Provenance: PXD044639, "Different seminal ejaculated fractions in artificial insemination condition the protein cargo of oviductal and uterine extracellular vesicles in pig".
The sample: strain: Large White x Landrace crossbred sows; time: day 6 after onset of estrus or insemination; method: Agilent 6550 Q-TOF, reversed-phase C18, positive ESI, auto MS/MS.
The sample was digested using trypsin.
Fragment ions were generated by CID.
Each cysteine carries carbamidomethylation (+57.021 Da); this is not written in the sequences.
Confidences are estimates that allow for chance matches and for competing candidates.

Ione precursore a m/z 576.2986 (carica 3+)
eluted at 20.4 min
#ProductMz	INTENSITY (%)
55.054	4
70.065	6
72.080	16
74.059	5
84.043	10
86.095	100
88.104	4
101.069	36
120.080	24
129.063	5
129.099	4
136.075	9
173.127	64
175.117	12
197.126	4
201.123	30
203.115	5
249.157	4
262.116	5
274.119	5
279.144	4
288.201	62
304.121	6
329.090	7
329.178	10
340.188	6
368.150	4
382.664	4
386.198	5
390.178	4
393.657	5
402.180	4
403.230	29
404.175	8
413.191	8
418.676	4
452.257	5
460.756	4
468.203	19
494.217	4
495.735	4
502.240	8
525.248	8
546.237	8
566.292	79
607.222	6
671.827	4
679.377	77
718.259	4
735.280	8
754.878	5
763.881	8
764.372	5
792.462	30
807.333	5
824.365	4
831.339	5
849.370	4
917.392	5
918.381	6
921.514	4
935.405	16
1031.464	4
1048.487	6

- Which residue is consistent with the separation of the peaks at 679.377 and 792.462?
  They sit 113.085 apart, and that matches leucine or isoleucine (L/I) (residue mass 113.084).

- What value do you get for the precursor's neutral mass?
  The neutral mass is 1725.874 Da, from (m/z − 1.00728) × 3.

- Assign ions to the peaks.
  175.117 -> y1; 288.201 -> y2; 403.230 -> y3; 566.292 -> y4; 679.377 -> y5; 340.188 -> y5^2+; 792.462 -> y6; 460.756 -> y7^2+; 763.881 -> y12^2+; 201.123 -> b2; 329.178 -> b3; 386.198 -> b4; 546.237 -> b5; 807.333 -> b7; 935.405 -> b8; 1048.487 -> b9; 452.257 -> y7-NH3^2+; 754.878 -> y12-H2O^2+; 917.392 -> b8-H2O; 918.381 -> b8-NH3; 1031.464 -> b9-NH3; 74.059 -> a1; 173.127 -> a2; 262.116 -> int. FN; 390.178 -> int. FNQ; 72.080 -> Imm-V; 84.043 -> Imm-Q-NH3; 86.095 -> Imm-L/I; 101.069 -> Imm-Q; 120.080 -> Imm-F; 136.075 -> Imm-Y

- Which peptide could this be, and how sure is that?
  TVQGCFNQLLYDIR (secure)

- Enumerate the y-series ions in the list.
  y1, y2, y3, y4, y5, y6, y7 and y12.